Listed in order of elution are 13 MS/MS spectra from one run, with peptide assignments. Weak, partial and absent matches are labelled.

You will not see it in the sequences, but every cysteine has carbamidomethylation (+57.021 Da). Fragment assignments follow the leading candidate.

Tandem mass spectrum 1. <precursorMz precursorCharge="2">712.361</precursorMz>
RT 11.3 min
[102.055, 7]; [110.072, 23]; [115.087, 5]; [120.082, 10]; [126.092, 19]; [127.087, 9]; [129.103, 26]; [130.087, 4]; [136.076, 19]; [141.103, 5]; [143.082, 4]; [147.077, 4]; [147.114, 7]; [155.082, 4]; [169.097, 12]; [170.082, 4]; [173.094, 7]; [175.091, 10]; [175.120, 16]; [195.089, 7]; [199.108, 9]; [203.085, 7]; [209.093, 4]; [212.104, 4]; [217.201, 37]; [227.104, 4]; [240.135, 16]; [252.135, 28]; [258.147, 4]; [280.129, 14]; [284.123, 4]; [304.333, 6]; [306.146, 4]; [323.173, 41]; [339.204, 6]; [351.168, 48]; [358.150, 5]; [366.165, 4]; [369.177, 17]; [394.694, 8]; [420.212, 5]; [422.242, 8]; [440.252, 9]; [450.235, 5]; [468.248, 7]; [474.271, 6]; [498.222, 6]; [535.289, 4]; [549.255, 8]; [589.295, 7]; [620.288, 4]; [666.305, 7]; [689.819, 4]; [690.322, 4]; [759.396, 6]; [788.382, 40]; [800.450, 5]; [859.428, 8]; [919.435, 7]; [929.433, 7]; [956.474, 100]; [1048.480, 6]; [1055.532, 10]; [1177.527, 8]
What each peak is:
- 956.47: y10
- 351.17: b4-H2O
- 788.38: y8
- 129.10: y1-H2O
- 369.18: b4
- 240.14: PAA internal
- 280.13: b3-H2O
- 169.10: PA internal
- 440.25: a5
- 199.11: a2
- 859.43: y9
- 394.69: y8++
- 549.26: y5
- 102.06: a1
- 147.11: y1
- 468.25: b5
- 498.22: PAAEE internal
- 339.20: PAAV internal
- 115.09: AA-CO internal
- 450.24: b5-H2O
- 420.21: y4
- 141.10: PA-CO internal
- 209.09: b2-H2O
- 620.29: y6
- 143.08: AA internal
- 227.10: b2
- 130.09: y1-NH3
Leading candidate: EPAAVPAPAAEEGSK
P(correct): 0.99
Intensity explained: 52%; Bond coverage: 9 of 14; Observed mass: 1422.707 Da; Stretches of unproven order: E1-P2, P8-A9, E12-S14

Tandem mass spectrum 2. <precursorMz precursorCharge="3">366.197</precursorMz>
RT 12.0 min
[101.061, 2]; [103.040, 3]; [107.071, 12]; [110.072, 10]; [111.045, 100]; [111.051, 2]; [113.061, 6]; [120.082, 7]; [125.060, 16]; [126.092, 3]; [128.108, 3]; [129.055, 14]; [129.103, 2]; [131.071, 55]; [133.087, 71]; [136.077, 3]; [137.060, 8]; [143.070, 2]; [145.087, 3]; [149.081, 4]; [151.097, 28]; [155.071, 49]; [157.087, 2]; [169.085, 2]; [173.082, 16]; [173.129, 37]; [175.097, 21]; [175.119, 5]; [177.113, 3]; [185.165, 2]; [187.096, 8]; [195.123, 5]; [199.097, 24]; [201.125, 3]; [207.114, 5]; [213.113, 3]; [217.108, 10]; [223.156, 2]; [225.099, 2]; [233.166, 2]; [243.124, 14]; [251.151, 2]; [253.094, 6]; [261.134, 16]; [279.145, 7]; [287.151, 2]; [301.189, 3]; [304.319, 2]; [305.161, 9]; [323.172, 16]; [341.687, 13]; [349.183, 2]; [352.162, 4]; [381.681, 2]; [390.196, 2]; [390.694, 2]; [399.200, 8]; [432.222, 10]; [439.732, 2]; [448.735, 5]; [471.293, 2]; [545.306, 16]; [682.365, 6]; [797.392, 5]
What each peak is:
- 173.13: a2
- 545.31: y4
- 341.69: y5++
- 110.07: Imm-H
- 432.22: y3
- 399.20: y6++
- 682.37: y5
- 448.74: y7++
- 175.12: y1
- 797.39: y6
- 201.13: b2
- 439.73: y7-H2O++
- 390.20: y6-H2O++
Leading candidate: SLVDHLQER
P(correct): 0.99
Intensity explained: 17%; Bond coverage: 6 of 8; Observed mass: 1095.569 Da; Stretches of unproven order: S1-L2, Q7-E8

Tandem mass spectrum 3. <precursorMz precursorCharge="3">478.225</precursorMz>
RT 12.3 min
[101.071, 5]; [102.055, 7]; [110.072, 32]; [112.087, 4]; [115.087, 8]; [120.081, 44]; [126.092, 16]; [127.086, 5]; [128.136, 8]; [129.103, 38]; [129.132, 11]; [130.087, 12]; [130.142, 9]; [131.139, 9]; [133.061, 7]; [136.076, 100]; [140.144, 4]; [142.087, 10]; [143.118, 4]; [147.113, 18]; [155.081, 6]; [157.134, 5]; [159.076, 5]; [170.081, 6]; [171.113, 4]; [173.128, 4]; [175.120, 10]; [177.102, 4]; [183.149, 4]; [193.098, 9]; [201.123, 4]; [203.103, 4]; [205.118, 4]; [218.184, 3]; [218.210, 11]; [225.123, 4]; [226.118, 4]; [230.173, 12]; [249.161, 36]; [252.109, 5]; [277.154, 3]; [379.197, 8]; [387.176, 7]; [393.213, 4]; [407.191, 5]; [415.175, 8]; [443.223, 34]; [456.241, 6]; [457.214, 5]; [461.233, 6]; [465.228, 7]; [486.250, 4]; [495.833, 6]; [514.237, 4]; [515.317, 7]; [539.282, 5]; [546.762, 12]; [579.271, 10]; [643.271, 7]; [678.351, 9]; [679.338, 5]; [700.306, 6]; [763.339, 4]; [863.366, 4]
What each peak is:
- 136.08: Imm-Y
- 129.10: y1-H2O
- 249.16: a2
- 110.07: Imm-H
- 147.11: y1
- 130.09: y1-NH3
- 579.27: y5-CH4SO
- 678.35: y6-CH4SO
- 415.18: YGGH internal
- 643.27: y5
- 457.21: y3
- 252.11: GGH internal
- 393.21: y3-CH4SO
- 277.15: b2
Leading candidate: YIYGGHVADYM[Oxidation]K
P(correct): 0.90
Intensity explained: 43%; Bond coverage: 4 of 11; Observed mass: 1431.653 Da; Stretches of unproven order: Y1-I2, Y3-V7, A8-D9, Y10-M11

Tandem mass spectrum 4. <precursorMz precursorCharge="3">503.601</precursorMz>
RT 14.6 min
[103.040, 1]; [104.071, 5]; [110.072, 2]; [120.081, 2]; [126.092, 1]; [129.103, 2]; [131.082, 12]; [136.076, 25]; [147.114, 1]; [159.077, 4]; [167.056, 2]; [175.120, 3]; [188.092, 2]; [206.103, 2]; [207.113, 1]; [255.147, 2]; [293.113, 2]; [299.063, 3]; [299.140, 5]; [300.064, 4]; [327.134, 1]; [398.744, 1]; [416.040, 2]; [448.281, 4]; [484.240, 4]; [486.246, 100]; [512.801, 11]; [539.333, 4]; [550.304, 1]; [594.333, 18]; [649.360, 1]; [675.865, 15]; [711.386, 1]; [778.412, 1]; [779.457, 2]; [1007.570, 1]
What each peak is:
- 136.08: Imm-Y
- 594.33: y10++
- 675.87: y11++
- 131.08: a2
- 512.80: y9++
- 299.14: YY-CO internal
- 159.08: b2
- 539.33: y5
- 448.28: y8++
- 175.12: y1
- 779.46: y7-NH3
- 293.11: YE internal
- 255.15: y2-NH3
- 711.39: y12++
- 327.13: YY internal
- 1007.57: y9-NH3
- 398.74: y7++
Leading candidate: SAYYEVTRPVAPR
P(correct): 0.99
Intensity explained: 45%; Bond coverage: 8 of 12; Observed mass: 1507.781 Da; Stretches of unproven order: T7-R8, P9-P12

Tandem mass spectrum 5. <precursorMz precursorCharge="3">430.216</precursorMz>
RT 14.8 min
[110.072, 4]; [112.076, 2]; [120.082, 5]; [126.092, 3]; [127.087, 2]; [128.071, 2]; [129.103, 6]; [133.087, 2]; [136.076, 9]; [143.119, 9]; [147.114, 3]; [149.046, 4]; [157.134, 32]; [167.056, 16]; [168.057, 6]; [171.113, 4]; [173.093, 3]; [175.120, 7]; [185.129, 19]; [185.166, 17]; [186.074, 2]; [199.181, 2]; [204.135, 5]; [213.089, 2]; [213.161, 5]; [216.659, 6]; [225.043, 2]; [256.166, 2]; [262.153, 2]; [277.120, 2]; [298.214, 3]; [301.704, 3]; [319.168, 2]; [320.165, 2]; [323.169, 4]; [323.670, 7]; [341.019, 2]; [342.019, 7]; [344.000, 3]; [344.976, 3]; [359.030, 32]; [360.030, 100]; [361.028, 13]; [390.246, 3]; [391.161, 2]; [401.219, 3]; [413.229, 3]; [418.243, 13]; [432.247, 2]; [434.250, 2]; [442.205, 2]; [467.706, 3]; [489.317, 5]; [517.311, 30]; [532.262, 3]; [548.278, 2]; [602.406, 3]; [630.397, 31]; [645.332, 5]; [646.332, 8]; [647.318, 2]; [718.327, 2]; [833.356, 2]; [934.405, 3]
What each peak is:
- 136.08: Imm-Y
- 143.12: a2
- 175.12: y1
- 171.11: b2
- 110.07: Imm-H
- 467.71: y8++
- 532.26: y4
- 934.41: y8
- 718.33: y6
- 833.36: y7
Leading candidate: GLAITDADHYGR
P(correct): 0.90
Intensity explained: 9%; Bond coverage: 6 of 11; Observed mass: 1287.626 Da; Stretches of unproven order: G1-L2, A3-I4, A7-D8, H9-G11

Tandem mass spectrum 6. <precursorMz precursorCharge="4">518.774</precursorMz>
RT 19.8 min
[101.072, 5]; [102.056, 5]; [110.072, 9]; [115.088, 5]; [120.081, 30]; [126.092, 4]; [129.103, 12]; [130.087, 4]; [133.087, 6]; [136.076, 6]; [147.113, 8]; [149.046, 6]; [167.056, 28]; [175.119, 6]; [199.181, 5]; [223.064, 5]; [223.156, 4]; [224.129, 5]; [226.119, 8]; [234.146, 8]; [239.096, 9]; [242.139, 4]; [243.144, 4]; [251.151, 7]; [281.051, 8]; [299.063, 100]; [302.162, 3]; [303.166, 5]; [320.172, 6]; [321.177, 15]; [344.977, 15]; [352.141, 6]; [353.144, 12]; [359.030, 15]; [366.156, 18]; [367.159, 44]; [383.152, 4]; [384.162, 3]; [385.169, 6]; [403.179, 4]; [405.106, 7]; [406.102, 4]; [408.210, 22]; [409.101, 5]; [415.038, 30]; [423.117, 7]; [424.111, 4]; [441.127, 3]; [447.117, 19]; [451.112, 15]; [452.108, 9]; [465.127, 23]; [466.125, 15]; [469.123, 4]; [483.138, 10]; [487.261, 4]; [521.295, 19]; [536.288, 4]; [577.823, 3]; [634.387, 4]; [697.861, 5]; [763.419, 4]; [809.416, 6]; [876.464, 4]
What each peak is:
- 120.08: Imm-F
- 408.21: y4
- 521.30: y5
- 321.18: y3
- 129.10: y1-H2O
- 110.07: Imm-H
- 147.11: y1
- 234.15: y2
- 251.15: b2
- 809.42: b6
- 102.06: Imm-E
- 303.17: y3-H2O
- 101.07: Imm-Q
- 223.16: a2
- 130.09: y1-NH3
- 763.42: y7
Leading candidate: HLKDTK[Malonyl]PQFQEIISSSK
P(correct): 0.60
Also possible: HLK[Malonyl]DTKPQFQEIISSSK [0.40]
Localization is not certain.
Observed mass: 2071.067 Da

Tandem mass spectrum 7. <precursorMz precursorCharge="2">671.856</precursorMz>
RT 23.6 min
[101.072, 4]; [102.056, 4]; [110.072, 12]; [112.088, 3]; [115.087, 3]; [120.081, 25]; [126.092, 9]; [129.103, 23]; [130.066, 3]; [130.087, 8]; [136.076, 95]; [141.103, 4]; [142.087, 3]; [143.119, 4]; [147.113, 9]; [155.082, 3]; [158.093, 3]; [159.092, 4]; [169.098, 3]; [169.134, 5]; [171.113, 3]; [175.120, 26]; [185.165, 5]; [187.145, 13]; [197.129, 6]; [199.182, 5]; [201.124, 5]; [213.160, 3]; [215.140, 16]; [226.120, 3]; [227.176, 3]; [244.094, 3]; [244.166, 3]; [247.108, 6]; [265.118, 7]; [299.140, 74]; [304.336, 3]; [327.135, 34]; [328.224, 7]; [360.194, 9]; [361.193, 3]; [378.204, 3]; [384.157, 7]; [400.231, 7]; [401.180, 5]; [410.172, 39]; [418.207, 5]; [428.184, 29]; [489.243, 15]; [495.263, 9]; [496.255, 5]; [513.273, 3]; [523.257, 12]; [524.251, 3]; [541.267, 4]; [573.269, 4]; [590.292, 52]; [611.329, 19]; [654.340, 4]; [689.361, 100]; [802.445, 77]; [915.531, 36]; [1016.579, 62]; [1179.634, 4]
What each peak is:
- 689.36: y6
- 136.08: Imm-Y
- 802.45: y7
- 299.14: a2
- 1016.58: y9
- 590.29: y5
- 410.17: b3-H2O
- 915.53: y8
- 327.14: b2
- 428.18: b3
- 175.12: y1
- 215.14: TL internal
- 489.24: y4
- 187.15: TL-CO internal
- 523.26: b4-H2O
- 360.19: YTL-H2O internal
- 328.22: TLI internal
- 265.12: YT internal
- 197.13: TL-H2O internal
- 247.11: YT-H2O internal
- 199.18: LI-CO internal
- 418.21: y3
- 201.12: VT internal
- 401.18: y3-NH3
- 185.17: IV-CO internal
- 1179.63: y10
- 102.06: Imm-E
- 573.27: y5-NH3
- 541.27: b4
- 158.09: y1-NH3
- 378.20: YTL internal
- 513.27: a4
- 112.09: Imm-R-NH3
- 227.18: LI internal
- 213.16: IV internal
- 244.09: NE internal
- 361.19: YTL-H2O internal iso1
Leading candidate: YYTLIVTANER
P(correct): 0.99
Intensity explained: 81%; Bond coverage: 9 of 10; Observed mass: 1341.697 Da; Stretches of unproven order: N9-E10

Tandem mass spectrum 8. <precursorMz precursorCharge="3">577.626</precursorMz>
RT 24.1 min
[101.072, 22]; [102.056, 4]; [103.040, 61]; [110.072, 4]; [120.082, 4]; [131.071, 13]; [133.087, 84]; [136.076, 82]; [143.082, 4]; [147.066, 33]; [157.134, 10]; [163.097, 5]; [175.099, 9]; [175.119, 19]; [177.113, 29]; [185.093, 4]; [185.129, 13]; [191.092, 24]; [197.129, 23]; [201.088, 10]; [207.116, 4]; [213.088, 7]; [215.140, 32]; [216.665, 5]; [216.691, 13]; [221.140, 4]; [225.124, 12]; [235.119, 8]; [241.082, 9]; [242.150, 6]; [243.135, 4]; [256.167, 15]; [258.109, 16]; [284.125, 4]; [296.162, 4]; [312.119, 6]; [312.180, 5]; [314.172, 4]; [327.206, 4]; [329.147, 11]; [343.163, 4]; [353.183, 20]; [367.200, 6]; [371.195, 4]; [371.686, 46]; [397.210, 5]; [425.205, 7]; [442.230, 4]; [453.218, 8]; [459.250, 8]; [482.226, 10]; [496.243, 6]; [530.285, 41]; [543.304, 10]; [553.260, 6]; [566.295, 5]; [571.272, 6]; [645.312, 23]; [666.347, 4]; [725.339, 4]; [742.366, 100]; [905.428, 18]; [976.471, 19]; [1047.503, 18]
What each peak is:
- 742.37: y6
- 136.08: Imm-Y
- 371.69: y6++
- 530.29: y4
- 215.14: a2
- 645.31: y5
- 101.07: Imm-Q
- 353.18: b3-H2O
- 175.12: y1
- 976.47: y8
- 1047.50: y9
- 905.43: y7
- 258.11: QE internal
- 256.17: AIA internal
- 185.13: AI internal
- 225.12: b2-H2O
- 329.15: QEA internal
- 201.09: EA internal
- 482.23: b4-H2O
- 157.13: AI-CO internal
- 459.25: y3
- 453.22: y7++
- 213.09: PD internal
- 553.26: b5-H2O
- 242.15: LQ internal
- 571.27: b5
- 312.18: y2
- 442.23: LQEA internal
- 314.17: EAI internal
- 296.16: EAI-H2O internal
- 243.14: b2
- 725.34: y6-NH3
- 284.13: PDA internal
- 102.06: a1
- 110.07: Imm-H
- 143.08: AA internal
- 371.20: b3
- 120.08: Imm-F
- 666.35: b6-H2O
- 327.21: AIAA internal
- 185.09: PD-CO internal
Leading candidate: ELQEAIAAYPDAFHR
P(correct): 0.99
Intensity explained: 63%; Bond coverage: 12 of 14; Observed mass: 1729.856 Da; Stretches of unproven order: E1-L2, E4-A5

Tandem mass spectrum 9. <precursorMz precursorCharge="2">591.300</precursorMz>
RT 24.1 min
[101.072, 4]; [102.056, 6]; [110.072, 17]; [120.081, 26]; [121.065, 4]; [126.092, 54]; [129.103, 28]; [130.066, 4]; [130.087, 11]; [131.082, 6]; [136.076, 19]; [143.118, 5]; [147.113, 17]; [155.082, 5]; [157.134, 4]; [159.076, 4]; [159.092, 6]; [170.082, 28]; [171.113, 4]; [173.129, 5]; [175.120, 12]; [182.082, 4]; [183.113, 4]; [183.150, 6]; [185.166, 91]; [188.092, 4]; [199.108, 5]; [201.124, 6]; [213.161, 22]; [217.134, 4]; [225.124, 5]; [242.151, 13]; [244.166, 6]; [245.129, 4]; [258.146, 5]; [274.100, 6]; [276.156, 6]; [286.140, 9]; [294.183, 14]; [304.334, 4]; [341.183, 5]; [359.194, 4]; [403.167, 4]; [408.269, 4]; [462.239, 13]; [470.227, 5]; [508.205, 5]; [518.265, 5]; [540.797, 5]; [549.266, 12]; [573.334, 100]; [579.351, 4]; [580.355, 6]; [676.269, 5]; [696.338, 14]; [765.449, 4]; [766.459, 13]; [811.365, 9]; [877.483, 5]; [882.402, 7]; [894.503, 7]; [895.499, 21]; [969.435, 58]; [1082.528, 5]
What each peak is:
- 185.17: a2
- 969.44: y8
- 129.10: y1-H2O
- 120.08: Imm-F
- 213.16: b2
- 147.11: y1
- 696.34: y5
- 462.24: y3
- 549.27: y4
- 130.09: y1-NH3
- 811.37: y6
- 882.40: y7
- 274.10: SAD internal
- 276.16: y2
- 102.06: Imm-E
- 159.09: Imm-W
- 1082.53: y9
- 258.15: y2-H2O
- 403.17: SWE internal
Leading candidate: VISADFSWEK
P(correct): 0.99
Intensity explained: 43%; Bond coverage: 9 of 9; Observed mass: 1180.585 Da; Stretches of unproven order: none

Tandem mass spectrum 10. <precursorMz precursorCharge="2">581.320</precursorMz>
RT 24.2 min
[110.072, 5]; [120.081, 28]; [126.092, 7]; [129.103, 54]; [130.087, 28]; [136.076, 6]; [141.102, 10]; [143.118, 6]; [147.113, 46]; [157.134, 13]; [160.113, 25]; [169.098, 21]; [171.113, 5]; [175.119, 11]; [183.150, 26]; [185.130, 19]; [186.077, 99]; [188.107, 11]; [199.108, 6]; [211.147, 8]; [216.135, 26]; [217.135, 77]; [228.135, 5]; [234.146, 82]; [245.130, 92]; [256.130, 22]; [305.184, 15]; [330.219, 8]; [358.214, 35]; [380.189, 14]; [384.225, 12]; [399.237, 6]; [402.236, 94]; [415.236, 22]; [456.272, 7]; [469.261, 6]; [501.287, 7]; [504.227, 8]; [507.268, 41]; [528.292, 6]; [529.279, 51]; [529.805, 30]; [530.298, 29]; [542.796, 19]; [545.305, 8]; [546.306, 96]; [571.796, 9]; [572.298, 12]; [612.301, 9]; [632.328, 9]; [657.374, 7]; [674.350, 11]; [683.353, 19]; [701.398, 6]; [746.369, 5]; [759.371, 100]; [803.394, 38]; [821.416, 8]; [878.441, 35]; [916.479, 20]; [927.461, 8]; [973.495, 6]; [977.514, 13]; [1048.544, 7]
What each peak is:
- 878.44: y7
- 120.08: Imm-F
- 185.13: b2
- 977.51: y8
- 157.13: a2
- 175.12: y1
- 674.35: y5
- 821.42: y6
- 545.31: y4
- 1048.54: y9
- 399.24: y3-NH3
- 746.37: b7
Leading candidate: LAVGFEELQR
P(correct): 0.90
Intensity explained: 10%; Bond coverage: 8 of 9; Observed mass: 1160.625 Da; Stretches of unproven order: L8-Q9

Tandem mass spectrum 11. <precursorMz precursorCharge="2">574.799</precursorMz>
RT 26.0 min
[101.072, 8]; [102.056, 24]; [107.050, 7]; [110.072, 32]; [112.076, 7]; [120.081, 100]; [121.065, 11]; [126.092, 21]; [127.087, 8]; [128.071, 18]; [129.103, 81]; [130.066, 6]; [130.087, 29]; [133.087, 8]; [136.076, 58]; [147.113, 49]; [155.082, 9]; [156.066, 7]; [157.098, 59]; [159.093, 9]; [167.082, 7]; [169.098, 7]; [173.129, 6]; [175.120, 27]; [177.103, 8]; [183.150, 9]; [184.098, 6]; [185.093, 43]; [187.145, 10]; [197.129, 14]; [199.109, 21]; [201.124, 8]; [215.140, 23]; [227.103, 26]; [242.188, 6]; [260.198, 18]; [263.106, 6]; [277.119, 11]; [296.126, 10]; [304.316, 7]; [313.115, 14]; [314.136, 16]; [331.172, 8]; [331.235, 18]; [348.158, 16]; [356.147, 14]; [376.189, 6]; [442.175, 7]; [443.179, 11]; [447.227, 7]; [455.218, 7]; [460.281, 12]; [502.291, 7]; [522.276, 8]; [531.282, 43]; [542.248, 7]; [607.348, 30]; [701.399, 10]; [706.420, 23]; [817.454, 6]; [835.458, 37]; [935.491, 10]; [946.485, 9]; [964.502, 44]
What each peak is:
- 120.08: Imm-F
- 129.10: y1-H2O
- 157.10: a2
- 147.11: y1
- 964.50: y8
- 531.28: y9++
- 185.09: b2
- 835.46: y7
- 607.35: y5
- 130.09: y1-NH3
- 227.10: PE internal
- 102.06: Imm-E
- 706.42: y6
- 199.11: PE-CO internal
- 260.20: y2
- 331.24: y3
- 348.16: FEA internal
- 314.14: b3
- 356.15: PEE internal
- 460.28: y4
- 277.12: FE internal
- 443.18: b4
- 296.13: b3-H2O
- 946.49: y8-H2O
- 522.28: y9-H2O++
- 455.22: PEEV internal
- 447.23: VFEA internal
- 542.25: b5
- 167.08: b2-H2O
- 817.45: y7-H2O
- 242.19: y2-H2O
- 376.19: EVF internal
Leading candidate: SPEEVFEALK
P(correct): 0.99
Intensity explained: 67%; Bond coverage: 9 of 9; Observed mass: 1147.583 Da; Stretches of unproven order: none

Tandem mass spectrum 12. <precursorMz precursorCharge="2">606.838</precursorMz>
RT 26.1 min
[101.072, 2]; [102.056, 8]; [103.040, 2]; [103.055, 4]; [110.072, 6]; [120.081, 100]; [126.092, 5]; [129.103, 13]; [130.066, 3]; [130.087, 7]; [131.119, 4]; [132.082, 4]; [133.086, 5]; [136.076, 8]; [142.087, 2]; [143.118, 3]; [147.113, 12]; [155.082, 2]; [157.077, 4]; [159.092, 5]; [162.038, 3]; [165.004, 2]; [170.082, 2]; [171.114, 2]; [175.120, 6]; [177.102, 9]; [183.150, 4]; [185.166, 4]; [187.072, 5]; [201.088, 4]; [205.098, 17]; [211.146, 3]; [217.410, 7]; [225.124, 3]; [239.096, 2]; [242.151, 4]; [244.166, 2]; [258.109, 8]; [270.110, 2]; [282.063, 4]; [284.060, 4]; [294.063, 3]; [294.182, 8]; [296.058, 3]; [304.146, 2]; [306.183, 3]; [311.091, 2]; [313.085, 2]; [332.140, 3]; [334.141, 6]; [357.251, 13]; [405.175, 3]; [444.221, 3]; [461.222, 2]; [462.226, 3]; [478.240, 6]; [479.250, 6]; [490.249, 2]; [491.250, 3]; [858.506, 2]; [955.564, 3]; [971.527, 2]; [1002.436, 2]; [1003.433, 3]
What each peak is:
- 357.25: y3
- 129.10: y1-H2O
- 147.11: y1
- 102.06: Imm-E
- 130.09: y1-NH3
- 159.09: Imm-W
- 242.15: b2
- 225.12: b2-NH3
- 101.07: Imm-Q
- 971.53: y8
Leading candidate: LQEEWAVPLK
P(correct): 0.90
Intensity explained: 18%; Bond coverage: 3 of 9; Observed mass: 1211.661 Da; Stretches of unproven order: L1-Q2, E3-V7, P8-L9

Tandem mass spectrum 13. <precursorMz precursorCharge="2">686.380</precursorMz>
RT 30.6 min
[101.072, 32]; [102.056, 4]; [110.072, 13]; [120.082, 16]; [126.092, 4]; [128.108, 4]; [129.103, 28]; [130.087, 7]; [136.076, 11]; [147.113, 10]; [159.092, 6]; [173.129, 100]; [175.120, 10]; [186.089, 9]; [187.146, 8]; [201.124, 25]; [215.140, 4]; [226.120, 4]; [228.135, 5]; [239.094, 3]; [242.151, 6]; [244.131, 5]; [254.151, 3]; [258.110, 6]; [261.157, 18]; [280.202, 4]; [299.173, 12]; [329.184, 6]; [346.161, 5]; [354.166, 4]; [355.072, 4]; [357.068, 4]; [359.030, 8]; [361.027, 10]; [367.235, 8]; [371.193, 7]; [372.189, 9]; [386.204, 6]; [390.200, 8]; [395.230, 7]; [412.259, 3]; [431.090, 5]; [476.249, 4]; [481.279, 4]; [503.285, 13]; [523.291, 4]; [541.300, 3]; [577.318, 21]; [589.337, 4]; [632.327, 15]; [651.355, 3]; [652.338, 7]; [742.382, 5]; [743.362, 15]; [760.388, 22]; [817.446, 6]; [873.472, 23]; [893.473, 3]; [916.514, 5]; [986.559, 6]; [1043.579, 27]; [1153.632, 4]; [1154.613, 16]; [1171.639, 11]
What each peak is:
- 173.13: a2
- 101.07: Imm-Q
- 129.10: y1-H2O
- 1043.58: y9
- 201.12: b2
- 873.47: y7
- 760.39: y6
- 577.32: y10-H2O++
- 261.16: y2
- 1154.61: y10-NH3
- 743.36: y6-NH3
- 632.33: y5
- 503.29: y4
- 299.17: QGL internal
- 1171.64: y10
- 147.11: y1
- 372.19: y3-H2O
- 186.09: QG internal
- 390.20: y3
- 371.19: IQE internal
- 130.09: y1-NH3
- 258.11: QE internal
- 242.15: IQ internal
- 329.18: b3
- 986.56: y8
- 386.20: b4
- 228.14: VQ internal
- 742.38: y6-H2O
- 244.13: y2-NH3
- 102.06: Imm-E
- 1153.63: y10-H2O
- 481.28: b5-H2O
- 412.26: QGLI internal
Leading candidate: TVQGLIQELENK
P(correct): 0.99
Intensity explained: 72%; Bond coverage: 10 of 11; Observed mass: 1370.745 Da; Stretches of unproven order: T1-V2

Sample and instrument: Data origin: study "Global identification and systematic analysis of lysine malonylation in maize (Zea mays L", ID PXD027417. The sample was sourced from Zea mays. Conditions of this sample: strain: Qingnong-11; material: young leaves; time: four-leaf stage; setting: greenhouse, 25 °C; extract: anti-malonyllysine antibody enrichment of tryptic peptides. Proteolytic enzyme: trypsin. Tandem mass spectra were obtained on Q Exactive Plus by means of HCD fragmentation.